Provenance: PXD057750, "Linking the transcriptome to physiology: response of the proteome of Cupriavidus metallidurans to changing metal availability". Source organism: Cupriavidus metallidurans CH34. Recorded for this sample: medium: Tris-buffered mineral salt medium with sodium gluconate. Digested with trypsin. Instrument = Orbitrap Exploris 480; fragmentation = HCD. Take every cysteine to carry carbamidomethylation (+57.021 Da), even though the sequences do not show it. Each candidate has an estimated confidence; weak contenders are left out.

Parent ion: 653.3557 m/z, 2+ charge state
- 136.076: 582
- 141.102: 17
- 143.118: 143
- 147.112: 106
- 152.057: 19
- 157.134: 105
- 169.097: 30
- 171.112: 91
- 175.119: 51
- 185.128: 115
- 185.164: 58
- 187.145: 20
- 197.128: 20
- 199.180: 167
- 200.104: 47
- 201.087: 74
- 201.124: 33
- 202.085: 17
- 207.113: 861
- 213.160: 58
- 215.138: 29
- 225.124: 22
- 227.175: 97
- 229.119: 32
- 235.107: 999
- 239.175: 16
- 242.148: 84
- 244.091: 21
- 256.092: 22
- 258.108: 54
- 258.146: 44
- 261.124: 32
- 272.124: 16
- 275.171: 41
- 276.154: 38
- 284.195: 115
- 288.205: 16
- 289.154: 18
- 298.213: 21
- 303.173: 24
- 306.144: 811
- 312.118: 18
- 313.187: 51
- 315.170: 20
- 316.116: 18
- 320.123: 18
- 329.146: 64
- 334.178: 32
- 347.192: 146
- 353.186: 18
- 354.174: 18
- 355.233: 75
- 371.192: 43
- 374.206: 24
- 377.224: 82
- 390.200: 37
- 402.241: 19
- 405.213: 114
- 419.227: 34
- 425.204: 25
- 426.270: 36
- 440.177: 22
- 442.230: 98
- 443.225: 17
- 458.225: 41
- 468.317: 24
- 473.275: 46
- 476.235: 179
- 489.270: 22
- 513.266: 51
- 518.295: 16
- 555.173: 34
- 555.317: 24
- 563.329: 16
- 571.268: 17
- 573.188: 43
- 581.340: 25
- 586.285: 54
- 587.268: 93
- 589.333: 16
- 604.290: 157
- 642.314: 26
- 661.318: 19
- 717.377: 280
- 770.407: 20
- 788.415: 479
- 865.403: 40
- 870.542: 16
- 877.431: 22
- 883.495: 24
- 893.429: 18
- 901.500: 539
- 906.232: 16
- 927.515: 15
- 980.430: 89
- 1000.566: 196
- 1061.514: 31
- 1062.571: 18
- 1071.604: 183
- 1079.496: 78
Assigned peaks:
imm. Y	136.076
internal-AV-28	143.118
y1	147.112
internal-LA-28	157.134
internal-AV	171.112
internal-LA	185.128
internal-VL-28	185.164
internal-EA	201.087
a2	207.113
internal-VL	213.160
b2	235.107
internal-LQ	242.148
internal-QE	258.108
y2-18	258.146
y2	276.154
internal-AVL	284.195
internal-LAL	298.213
b3	306.144
internal-ALQ	313.187
internal-QEA	329.146
internal-YAV	334.178
y3	347.192
internal-AVLA	355.233
internal-LQE	371.192
b4	405.213
internal-LALQ	426.270
internal-ALQE	442.230
y4-18	458.225
y4	476.235
b5	518.295
y5-18	586.285
y5-17	587.268
b6	589.333
y5	604.290
y6	717.377
y7-18	770.407
y7	788.415
y8-18	883.495
y8	901.500
y9	1000.566
y10	1071.604
Sequences that fit:
1. AYAVLALQEAEK 99%
Modifications: none
Molecular formula: C59H96N14O19
Calculated monoisotopic mass: 1304.6976 Da
Precursor mass error: -0.6 ppm
Intensity explained: 80%
Cleavages seen: 10 of 11
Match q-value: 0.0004